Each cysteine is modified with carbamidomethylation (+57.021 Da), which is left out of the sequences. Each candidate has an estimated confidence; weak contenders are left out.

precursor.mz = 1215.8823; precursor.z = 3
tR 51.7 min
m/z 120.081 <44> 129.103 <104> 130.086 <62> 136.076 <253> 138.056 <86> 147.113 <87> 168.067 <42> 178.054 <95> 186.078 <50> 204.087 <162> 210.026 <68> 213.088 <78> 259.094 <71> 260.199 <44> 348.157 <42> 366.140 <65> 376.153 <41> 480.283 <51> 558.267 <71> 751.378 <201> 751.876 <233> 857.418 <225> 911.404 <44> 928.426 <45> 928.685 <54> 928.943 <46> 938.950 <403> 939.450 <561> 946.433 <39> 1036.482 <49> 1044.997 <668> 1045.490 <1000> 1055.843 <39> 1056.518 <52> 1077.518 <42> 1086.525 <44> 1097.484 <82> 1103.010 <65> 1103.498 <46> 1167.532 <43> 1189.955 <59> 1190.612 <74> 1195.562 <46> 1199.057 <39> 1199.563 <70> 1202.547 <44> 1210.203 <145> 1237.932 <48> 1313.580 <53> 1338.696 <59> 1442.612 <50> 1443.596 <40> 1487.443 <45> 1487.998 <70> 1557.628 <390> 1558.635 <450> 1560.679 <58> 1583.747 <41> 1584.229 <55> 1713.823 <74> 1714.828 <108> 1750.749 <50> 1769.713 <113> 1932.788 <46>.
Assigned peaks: y1 (147.11); y2 (260.20); y4 (480.28); y12 (1338.70); y13++ (751.38); y15 (1713.82); y15++ (857.42); y16++ (938.95); y18++ (1045.00); b7 (911.40); b8 (1097.48); b10 (1313.58); b11 (1442.61); b12 (1557.63); b14 (1769.71); b15 (1932.79); y1-H2O (129.10); y1-NH3 (130.09); y18-NH3++ (1036.48); precursor-NH3+++ (1210.20); int DP (213.09); int EE (259.09); int PDY (376.15); immonium Y (136.08); y13++ iso1 (751.88); y16++ iso1 (939.45); y18++ iso1 (1045.49); b12 iso1 (1558.64); y15 iso1 (1714.83)
Candidates, best first:
* (+42.01)-SAYYRNNWSEEDPDYPDYSGSQNRTQGYLK [high]
Formula: C159H221N43O57 | Calculated mass: 3644.5716 Da | Error: +14.6 ppm | Explained intensity: 74% | Source protein: Transmembrane channel-like protein 5 (TMC5, Q6UXY8) | Stretches of unproven order: S1-N7, S9-E10, P13-D14, P16-D17, S19-Q26, G27-Y28

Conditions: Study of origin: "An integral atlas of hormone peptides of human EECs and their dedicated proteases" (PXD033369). The material is from Homo sapiens. Human ileum-derived organoids with doxycycline-inducible NEUROG3 were differentiated into enteroendocrine cells to study prohormone processing. CRISPR-Cas9 knockouts of hormone-processing proteases (PCSK1, PCSK2, PCSK1/PCSK2, CPE, CPB1 and others) were compared with parental and wild-type sibling clones by peptidomics of intracellular lysates and stimulated secretomes, in technical triplicates. Sample conditions: genotype: PCSK1 knockout. Digestion enzyme: trypsin. Acquisition instrument: Orbitrap Exploris 480.